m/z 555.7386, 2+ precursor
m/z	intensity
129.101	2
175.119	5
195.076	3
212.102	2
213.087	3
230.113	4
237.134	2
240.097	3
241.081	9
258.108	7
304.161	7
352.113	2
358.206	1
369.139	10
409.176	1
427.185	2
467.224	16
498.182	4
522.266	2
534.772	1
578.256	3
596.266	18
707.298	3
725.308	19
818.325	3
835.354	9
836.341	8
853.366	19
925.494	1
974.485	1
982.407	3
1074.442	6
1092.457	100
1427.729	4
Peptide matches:
* QEQEEYER (prob. 99%)
Chemical formula: C45H67N13O20; Theoretical neutral mass: 1109.4625 Da; Share of listed intensity explained: 52%; Cleavages seen: 7 of 7; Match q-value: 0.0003; Residues whose order the peaks leave open: none
Peaks accounted for: 853.366 = y6; 725.308 = y5; 596.266 = y4; 467.224 = y3; 369.139 = b3-NH3; 241.081 = b2-NH3; 835.354 = y6-H2O; 836.341 = y6-NH3; 258.108 = b2; 304.161 = y2; 175.119 = y1; 230.113 = a2; 498.182 = b4-NH3; 240.097 = b2-H2O; 982.407 = y7; 707.298 = y5-H2O; 578.256 = y4-H2O; 427.185 = y6++

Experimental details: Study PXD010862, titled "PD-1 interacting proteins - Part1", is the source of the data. Sample organism: Mus musculus. Experimental condition: material: CD4+ effector T cells; extract: Strep-Tactin affinity purification of PD-1 complexes. Digestion was done with trypsin. MS instrument: Orbitrap Fusion Lumos. Multiply charged fragments may be listed at their singly charged m/z, since the data were charge-deconvoluted.